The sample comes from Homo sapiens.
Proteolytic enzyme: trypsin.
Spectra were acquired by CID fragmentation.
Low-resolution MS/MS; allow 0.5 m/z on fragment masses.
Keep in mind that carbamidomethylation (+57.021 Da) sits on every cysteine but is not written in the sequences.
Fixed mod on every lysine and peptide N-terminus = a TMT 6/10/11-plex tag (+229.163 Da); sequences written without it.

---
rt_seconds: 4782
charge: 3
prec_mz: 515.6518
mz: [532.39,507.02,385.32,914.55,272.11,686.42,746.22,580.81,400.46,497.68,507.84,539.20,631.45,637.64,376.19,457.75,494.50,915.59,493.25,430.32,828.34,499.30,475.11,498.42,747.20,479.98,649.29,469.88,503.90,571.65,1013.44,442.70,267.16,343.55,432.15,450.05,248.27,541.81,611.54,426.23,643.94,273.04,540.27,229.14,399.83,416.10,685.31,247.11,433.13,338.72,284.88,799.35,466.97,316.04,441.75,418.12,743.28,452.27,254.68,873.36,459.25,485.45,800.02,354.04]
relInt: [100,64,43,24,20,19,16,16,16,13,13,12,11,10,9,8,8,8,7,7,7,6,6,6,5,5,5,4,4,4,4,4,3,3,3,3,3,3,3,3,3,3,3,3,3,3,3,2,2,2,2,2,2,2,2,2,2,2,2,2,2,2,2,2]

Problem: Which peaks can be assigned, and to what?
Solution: 272.11 y2 | 385.32 y3 | 532.39 y4 | 631.45 y5 | 746.22 y6 | 430.32 y7(2+) | 503.90 y8(2+) | 426.23 b2 | 539.20 b3 | 686.42 b4 | 400.46 b5(2+) | 914.55 b6 | 457.75 b6(2+) | 507.02 b7(2+) | 580.81 b8(2+) | 637.64 b9(2+) | 540.27 b3 iso1 | 747.20 y6 iso1 | 915.59 b6 iso1

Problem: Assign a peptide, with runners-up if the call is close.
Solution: PVIFLDVFLPR
Assignment confidence: 0.99